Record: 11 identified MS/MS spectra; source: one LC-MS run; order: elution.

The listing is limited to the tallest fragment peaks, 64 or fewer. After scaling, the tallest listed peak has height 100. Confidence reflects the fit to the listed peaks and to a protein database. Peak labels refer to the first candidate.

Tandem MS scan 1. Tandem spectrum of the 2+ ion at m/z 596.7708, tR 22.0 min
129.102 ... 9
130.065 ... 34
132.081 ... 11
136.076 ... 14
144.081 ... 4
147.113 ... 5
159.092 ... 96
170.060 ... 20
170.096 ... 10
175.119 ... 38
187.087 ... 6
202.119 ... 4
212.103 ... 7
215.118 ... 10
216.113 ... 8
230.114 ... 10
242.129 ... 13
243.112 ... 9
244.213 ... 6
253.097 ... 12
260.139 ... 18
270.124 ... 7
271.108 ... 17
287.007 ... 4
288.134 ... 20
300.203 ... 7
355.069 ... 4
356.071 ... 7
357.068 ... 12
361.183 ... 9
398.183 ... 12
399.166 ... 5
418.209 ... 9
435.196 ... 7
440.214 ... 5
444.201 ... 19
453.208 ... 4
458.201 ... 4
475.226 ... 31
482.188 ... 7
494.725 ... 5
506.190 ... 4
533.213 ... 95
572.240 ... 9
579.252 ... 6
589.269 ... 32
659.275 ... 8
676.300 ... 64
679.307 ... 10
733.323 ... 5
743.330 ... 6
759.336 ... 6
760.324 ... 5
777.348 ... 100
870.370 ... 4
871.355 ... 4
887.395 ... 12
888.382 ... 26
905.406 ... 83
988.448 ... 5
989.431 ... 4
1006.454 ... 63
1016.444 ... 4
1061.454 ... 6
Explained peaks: imm(W) (159.092), y1 (175.119), internal TQ-CO (202.119), internal TQ-H2O (212.103), internal TQ (230.114), a2 (260.139), b2-H2O (270.124), b2 (288.134), y3 (361.183), b3-H2O (398.183), b3-NH3 (399.166), y9-H2O++ (444.201), y9++ (453.208), y5-NH3 (458.201), y5 (475.226), y10-H2O++ (494.725), y6-NH3 (572.240), y6 (589.269), y7-NH3 (659.275), y7 (676.300), y8-H2O (759.336), y8-NH3 (760.324), y8 (777.348), y9-H2O (887.395), y9-NH3 (888.382), y9 (905.406), y10-H2O (988.448), y10-NH3 (989.431), y10 (1006.454)
First choice: WTQTSNGGADR (confidence 99%)

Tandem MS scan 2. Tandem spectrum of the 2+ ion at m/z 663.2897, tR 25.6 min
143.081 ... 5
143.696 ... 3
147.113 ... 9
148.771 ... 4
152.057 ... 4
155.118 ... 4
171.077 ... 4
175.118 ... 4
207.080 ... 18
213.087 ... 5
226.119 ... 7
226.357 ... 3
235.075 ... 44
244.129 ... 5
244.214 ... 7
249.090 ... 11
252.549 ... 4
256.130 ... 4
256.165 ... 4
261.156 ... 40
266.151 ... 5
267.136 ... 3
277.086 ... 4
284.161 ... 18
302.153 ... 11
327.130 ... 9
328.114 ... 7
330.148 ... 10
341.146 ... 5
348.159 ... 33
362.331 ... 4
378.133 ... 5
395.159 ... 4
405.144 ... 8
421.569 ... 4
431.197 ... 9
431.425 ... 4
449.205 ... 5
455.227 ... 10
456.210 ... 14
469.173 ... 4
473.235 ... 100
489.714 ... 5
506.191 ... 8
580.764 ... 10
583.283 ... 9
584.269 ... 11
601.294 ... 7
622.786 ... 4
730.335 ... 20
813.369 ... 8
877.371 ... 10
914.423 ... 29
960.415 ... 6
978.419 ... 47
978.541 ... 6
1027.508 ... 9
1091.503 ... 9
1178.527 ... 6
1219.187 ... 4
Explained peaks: y1 (147.113), b2-CH4SO (171.077), a2 (207.080), internal PD (213.087), internal QP (226.119), b2 (235.075), y2-NH3 (244.129), internal TM[Oxidation] (249.090), y2 (261.156), internal M[Oxidation]E (277.086), b3-CH4SO (284.161), internal PDN (327.130), b3-H2O (330.148), internal QPD (341.146), b3 (348.159), internal TM[Oxidation]E (378.133), internal M[Oxidation]EQ (405.144), b4-H2O (431.197), b4 (449.205), y4-H2O (455.227), y4-NH3 (456.210), y4 (473.235), y8++ (489.714), internal TM[Oxidation]EQ (506.191), y10-H2O++ (580.764), y5-H2O (583.283), y5-NH3 (584.269), y5 (601.294), y6 (730.335), y7-CH4SO (813.369), y7 (877.371), y8-CH4SO (914.423), y8-H2O (960.415), y8 (978.419), y9-CH4SO (1027.508), y9 (1091.503), y10 (1178.527)
First choice: M[Oxidation]SITM[Oxidation]EQPDNK (confidence 99%)

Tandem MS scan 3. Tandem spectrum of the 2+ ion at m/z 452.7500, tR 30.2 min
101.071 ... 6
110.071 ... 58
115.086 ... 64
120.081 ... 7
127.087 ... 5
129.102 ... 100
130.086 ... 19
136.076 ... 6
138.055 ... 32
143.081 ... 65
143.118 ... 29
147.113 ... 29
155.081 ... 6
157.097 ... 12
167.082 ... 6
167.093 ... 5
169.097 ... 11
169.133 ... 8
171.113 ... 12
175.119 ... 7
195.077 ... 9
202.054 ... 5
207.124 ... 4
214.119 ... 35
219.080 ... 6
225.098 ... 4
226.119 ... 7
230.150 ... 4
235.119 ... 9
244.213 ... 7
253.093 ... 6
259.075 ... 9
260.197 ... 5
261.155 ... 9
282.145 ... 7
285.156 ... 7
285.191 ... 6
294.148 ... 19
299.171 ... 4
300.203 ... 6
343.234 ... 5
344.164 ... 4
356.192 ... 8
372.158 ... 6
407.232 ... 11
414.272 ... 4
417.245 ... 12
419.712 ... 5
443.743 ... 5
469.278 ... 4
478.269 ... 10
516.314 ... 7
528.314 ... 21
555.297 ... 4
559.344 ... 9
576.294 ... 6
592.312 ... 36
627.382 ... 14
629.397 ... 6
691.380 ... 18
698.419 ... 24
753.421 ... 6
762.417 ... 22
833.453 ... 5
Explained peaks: a2 (115.086), y1-H2O (129.102), y1-NH3 (130.086), b2 (143.081), y1 (147.113), b3 (214.119), y2-CH4SO (230.150), internal AVN (285.156), y2 (294.148), internal NAL (299.171), y3-CH4SO (343.234), internal AAVN (356.192), y3 (407.232), y4-CH4SO (414.272), parent-H2O++ (443.743), y4 (478.269), y5-CH4SO (528.314), y5 (592.312), y6-CH4SO (627.382), y6 (691.380), y7-CH4SO (698.419), y7 (762.417), y8 (833.453)
First choice: AAAVNALM[Oxidation]K (confidence 99%)

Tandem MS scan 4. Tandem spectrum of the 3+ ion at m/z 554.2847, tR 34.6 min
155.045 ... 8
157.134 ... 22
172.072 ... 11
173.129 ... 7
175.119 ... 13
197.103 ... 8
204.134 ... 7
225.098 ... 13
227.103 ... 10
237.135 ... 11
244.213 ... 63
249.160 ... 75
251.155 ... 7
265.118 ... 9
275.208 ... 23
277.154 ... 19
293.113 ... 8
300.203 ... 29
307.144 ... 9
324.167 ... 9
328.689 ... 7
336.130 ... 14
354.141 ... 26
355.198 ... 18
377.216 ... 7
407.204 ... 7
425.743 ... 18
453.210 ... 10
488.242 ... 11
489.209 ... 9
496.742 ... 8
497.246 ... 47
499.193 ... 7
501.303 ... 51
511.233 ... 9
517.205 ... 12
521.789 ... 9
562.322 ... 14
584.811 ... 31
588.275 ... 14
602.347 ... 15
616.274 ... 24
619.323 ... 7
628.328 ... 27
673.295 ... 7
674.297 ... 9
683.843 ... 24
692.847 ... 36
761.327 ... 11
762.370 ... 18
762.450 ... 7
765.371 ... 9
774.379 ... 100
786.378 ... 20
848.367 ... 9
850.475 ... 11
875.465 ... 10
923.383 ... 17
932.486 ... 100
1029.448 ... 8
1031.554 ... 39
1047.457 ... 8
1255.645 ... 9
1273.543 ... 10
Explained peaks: internal SH-CO (197.103), internal SH (225.098), internal PE (227.103), internal HV (237.135), a2 (249.160), y4++ (251.155), internal YE-CO (265.118), y2 (275.208), b2 (277.154), internal YE (293.113), internal SHV (324.167), internal ESH-H2O (336.130), internal ESH (354.141), internal PEK (355.198), internal ESHV (453.210), y4 (501.303), internal YESH (517.205), y10++ (584.811), y5 (602.347), y11-H2O++ (619.323), y11++ (628.328), y12-H2O++ (683.843), y12++ (692.847), y13-H2O++ (765.371), y13++ (774.379), b7 (786.378), y7 (875.465), y8 (932.486), y9 (1031.554), y11 (1255.645)
First choice: IYESHVGIC[Carbamidomethyl]TPEKK (confidence 99%)

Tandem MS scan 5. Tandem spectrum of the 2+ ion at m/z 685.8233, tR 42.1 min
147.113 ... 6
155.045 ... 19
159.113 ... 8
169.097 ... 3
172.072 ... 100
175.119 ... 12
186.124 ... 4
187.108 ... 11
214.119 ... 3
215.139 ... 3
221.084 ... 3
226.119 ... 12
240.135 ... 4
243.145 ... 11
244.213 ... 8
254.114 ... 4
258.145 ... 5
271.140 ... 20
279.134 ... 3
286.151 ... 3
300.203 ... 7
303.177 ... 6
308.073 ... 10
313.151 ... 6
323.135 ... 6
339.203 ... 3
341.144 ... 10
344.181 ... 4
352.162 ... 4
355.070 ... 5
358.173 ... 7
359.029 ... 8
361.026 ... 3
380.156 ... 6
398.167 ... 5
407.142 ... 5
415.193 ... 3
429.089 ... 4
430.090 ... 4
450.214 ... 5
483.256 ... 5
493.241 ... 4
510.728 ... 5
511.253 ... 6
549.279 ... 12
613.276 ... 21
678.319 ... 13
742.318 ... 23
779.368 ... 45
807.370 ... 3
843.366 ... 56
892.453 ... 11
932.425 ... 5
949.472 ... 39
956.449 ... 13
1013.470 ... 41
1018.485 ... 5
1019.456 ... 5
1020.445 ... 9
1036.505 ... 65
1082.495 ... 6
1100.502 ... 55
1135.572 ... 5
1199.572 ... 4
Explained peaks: b2-NH3 (155.045), internal VS-CO (159.113), internal VS-H2O (169.097), b2 (172.072), y1 (175.119), internal NV-CO (186.124), internal VS (187.108), internal NV (214.119), internal LT (215.139), internal SGL-H2O (240.135), a3 (243.145), b3-NH3 (254.114), internal SGL (258.145), b3 (271.140), y2-NH3 (286.151), y2 (303.177), b4-NH3 (341.144), internal LTE (344.181), b4 (358.173), b5-NH3 (398.167), b5 (415.193), y3 (450.214), b6-NH3 (511.253), y4-CH4SO (549.279), y4 (613.276), y5-CH4SO (678.319), y5 (742.318), y6-CH4SO (779.368), y6 (843.366), y7-CH4SO (892.453), y8-CH4SO (949.472), y7 (956.449), y8 (1013.470), y9-CH4SO (1036.505), y9-H2O (1082.495), y9 (1100.502), y10-CH4SO (1135.572), y10 (1199.572)
First choice: GNVSGLTEYM[Oxidation]QR (confidence 99%)

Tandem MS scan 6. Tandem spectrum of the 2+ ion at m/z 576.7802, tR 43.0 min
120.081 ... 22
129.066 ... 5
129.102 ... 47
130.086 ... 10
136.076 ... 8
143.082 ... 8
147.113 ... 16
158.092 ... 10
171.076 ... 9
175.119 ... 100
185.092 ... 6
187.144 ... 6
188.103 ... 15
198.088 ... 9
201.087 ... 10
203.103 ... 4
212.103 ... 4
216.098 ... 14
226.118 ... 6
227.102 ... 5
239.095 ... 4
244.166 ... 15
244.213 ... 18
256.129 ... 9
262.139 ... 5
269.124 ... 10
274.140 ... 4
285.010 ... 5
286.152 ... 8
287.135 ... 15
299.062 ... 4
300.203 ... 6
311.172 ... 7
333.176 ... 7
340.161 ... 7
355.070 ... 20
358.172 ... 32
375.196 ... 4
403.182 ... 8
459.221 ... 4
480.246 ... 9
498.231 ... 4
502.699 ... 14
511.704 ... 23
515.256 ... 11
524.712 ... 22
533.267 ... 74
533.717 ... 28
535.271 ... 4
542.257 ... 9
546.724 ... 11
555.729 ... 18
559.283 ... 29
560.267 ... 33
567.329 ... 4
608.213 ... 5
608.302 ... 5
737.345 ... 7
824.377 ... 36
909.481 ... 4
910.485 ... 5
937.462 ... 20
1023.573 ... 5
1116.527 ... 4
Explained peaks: imm(F) (120.081), y1-H2O (129.102), y1-NH3 (130.086), y1 (147.113), a2 (188.103), b2-H2O (198.088), b2 (216.098), y2 (262.139), b3-H2O (311.172), y3 (333.176), y4 (480.246), y5 (608.302), y6 (737.345), y7 (824.377), y8 (937.462)
First choice: NTLSEQFADK (confidence 99%)

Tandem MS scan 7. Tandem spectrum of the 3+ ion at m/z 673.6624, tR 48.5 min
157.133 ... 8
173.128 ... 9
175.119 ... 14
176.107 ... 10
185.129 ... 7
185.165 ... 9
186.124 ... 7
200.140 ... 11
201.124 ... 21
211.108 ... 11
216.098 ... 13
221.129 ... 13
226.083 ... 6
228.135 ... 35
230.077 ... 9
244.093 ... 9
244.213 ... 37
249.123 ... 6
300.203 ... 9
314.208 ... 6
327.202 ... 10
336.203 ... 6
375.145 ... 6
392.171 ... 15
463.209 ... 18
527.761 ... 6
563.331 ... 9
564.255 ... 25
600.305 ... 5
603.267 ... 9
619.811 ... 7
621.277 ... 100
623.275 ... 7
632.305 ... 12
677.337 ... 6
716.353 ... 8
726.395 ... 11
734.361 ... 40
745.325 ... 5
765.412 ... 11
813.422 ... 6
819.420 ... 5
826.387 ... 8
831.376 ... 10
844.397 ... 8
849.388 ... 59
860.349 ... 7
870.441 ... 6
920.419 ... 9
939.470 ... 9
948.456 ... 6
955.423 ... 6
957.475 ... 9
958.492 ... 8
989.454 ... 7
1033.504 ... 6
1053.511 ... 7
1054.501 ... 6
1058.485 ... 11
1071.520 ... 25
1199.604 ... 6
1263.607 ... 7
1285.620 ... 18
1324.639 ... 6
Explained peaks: y1 (175.119), a2 (200.140), b2-NH3 (211.108), b2 (228.135), b3 (327.202), internal VVH (336.203), y3-NH3 (375.145), y3 (392.171), y4 (463.209), b5 (563.331), y5 (564.255), y6-H2O (603.267), y6 (621.277), y7-H2O (716.353), b6 (726.395), y7 (734.361), b7 (813.422), y8-H2O (831.376), y8 (849.388), b8 (870.441), b9-H2O (939.470), y9 (948.456), b9 (957.475), b10-H2O (1053.511), b10-NH3 (1054.501), b10 (1071.520), b12 (1285.620)
First choice: VQVVHYSGSNVDLGTAC[Carbamidomethyl]GR (confidence 99%)
Probable second peptide in the scan: TVIIDQPYGNAR (2+), giving b2 (201.124), b3 (314.208), y6 (677.337), y8 (920.419), y9 (1033.504)

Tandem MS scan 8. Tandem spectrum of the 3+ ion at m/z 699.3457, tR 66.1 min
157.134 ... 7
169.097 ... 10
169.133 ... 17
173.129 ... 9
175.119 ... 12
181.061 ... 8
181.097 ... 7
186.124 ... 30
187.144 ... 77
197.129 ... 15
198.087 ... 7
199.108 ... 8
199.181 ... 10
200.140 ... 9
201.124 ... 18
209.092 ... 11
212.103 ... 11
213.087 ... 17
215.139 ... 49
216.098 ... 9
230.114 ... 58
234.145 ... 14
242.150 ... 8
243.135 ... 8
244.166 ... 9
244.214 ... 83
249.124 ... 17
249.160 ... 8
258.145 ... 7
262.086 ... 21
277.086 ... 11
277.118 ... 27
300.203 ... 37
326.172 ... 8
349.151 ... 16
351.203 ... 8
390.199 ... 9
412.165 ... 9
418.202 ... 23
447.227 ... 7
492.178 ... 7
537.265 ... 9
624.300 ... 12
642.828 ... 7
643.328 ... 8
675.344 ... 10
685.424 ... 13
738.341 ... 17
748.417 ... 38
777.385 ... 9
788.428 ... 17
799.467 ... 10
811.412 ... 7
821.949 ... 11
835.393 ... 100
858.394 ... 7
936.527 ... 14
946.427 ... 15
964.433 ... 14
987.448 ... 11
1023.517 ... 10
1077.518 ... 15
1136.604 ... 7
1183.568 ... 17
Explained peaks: a2 (187.144), b2-H2O (197.129), b2 (215.139), y2-H2O (258.145), internal NSF (349.151), y3 (390.199), y7++ (418.202), internal M[Oxidation]ESQ (492.178), y4 (537.265), y5 (624.300), y6 (738.341), y7 (835.393), y8-H2O (946.427), y8 (964.433), y9 (1077.518)
First choice: TILSIM[Oxidation]ESQIEPNSFNEK (confidence 90%)

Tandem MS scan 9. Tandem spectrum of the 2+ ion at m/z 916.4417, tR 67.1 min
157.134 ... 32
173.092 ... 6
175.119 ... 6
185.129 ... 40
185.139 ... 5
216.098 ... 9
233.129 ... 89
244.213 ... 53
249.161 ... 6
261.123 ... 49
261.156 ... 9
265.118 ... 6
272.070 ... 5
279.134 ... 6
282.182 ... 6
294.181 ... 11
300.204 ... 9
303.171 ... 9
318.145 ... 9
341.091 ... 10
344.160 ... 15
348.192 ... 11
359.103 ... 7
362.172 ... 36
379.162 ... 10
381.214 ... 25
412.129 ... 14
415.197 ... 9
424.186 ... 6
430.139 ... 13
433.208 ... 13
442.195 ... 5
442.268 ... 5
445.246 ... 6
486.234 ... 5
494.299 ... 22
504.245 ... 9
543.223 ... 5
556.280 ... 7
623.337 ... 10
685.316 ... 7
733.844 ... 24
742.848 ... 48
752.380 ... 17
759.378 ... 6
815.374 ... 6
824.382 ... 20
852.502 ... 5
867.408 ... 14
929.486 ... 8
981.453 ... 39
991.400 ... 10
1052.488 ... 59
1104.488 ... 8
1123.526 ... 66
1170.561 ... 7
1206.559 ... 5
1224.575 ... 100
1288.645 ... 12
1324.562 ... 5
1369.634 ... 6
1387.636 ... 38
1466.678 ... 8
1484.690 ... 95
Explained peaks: a2 (157.134), internal TA (173.092), b2 (185.129), internal YP-CO (233.129), internal YP (261.123), internal YT (265.118), y2 (294.181), internal PYT-H2O (344.160), b3 (348.192), internal PYT (362.172), y3 (381.214), internal YPY (424.186), internal PYTA (433.208), b4 (445.246), y4 (494.299), internal PYTAA (504.245), y5 (623.337), y12-H2O++ (685.316), y13-H2O++ (733.844), y13++ (742.848), y6 (752.380), y14-H2O++ (815.374), y14++ (824.382), y7 (867.408), y8 (981.453), y9 (1052.488), y10 (1123.526), y11-H2O (1206.559), y11 (1224.575), y12-H2O (1369.634), y12 (1387.636), y13-H2O (1466.678), y13 (1484.690)
First choice: ALYPYTAANDEELSFK (confidence 99%)

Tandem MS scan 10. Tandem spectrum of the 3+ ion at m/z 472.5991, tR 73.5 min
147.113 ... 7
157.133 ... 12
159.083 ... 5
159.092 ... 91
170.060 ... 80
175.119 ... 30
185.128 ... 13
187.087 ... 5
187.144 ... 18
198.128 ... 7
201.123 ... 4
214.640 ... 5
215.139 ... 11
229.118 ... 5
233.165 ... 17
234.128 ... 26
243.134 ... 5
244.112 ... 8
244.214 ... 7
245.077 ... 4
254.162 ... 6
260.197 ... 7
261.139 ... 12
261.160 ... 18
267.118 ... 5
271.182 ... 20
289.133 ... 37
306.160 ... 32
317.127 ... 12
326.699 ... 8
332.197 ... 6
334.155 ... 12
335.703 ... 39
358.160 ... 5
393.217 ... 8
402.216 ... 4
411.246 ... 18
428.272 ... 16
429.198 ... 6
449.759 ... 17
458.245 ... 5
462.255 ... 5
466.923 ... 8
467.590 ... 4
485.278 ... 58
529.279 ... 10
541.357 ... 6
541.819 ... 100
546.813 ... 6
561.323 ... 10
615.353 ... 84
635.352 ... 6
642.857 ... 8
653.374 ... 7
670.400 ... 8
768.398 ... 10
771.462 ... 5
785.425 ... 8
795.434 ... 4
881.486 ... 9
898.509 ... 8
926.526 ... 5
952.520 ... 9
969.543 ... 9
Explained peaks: internal LA-CO (157.133), imm(W) (159.092), y1 (175.119), internal LA (185.128), internal LD-CO (201.123), y3++ (214.640), internal EI-CO (215.139), internal LD (229.118), internal FL-CO (233.165), internal EI (243.134), internal DE (245.077), internal PR (254.162), internal FL (261.160), y4++ (271.182), a2 (306.160), y5-H2O++ (326.699), internal FLA (332.197), b2 (334.155), y5++ (335.703), internal LDE (358.160), y6++ (393.217), y3-NH3 (411.246), y3 (428.272), internal ALDE (429.198), y7++ (449.759), parent-NH3+++ (466.923), y8++ (485.278), y4 (541.357), y9++ (541.819), y10++ (615.353), y5-NH3 (653.374), y5 (670.400), y6-NH3 (768.398), y6 (785.425), y7-NH3 (881.486), y7 (898.509), y8-NH3 (952.520), y8 (969.543)
First choice: WFLALDEIPRR (confidence 99%)

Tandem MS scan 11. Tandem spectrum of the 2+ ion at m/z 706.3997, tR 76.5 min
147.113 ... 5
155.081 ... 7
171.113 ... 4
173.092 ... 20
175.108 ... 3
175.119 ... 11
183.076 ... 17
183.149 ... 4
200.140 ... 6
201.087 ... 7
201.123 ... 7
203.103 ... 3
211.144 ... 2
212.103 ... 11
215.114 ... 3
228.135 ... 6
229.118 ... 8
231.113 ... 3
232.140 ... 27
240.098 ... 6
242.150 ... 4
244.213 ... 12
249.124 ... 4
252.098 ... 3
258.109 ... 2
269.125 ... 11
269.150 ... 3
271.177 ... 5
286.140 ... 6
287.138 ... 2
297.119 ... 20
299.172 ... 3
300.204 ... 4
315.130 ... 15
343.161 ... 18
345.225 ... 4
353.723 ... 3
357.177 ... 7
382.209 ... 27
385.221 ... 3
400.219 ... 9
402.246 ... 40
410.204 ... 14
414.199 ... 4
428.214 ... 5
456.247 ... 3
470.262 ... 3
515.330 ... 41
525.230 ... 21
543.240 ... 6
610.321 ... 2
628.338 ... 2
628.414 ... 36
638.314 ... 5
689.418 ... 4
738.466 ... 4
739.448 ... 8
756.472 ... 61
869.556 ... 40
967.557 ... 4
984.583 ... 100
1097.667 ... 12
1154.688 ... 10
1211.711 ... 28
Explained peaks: internal GI (171.113), a2 (173.092), y1 (175.119), b2-H2O (183.076), b2 (201.087), internal ID-CO (201.123), y2-NH3 (215.114), internal GGI (228.135), internal ID (229.118), y2 (232.140), b3-H2O (240.098), internal IQ (242.150), b3 (258.109), internal GID (286.140), a4 (287.138), b4-H2O (297.119), internal AGGI (299.172), b4 (315.130), internal GGID (343.161), y3 (345.225), internal DIQ (357.177), y4-NH3 (385.221), a5 (400.219), y4 (402.246), b5-H2O (410.204), b5 (428.214), internal IDIQ (470.262), y5 (515.330), b6-H2O (525.230), b6 (543.240), y6 (628.414), b7-H2O (638.314), y7-NH3 (739.448), y7 (756.472), y8 (869.556), y9-NH3 (967.557), y9 (984.583), y10 (1097.667), y11 (1154.688), y12 (1211.711)
First choice: EAGGIDIQILGIGR (confidence 99%)

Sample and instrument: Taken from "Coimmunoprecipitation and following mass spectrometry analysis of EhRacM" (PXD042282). The specimen is from Entamoeba histolytica HM-1:IMSS. Sample conditions: strain: HM-1:IMSS; material: trophozoites; genotype: HA-EhRacM overexpression; treatment: DSP crosslinking; medium: BIS medium; extract: anti-HA co-immunoprecipitation eluate. Peptides were generated by digestion with trypsin. Measurements were performed with Orbitrap Fusion Lumos as the instrument.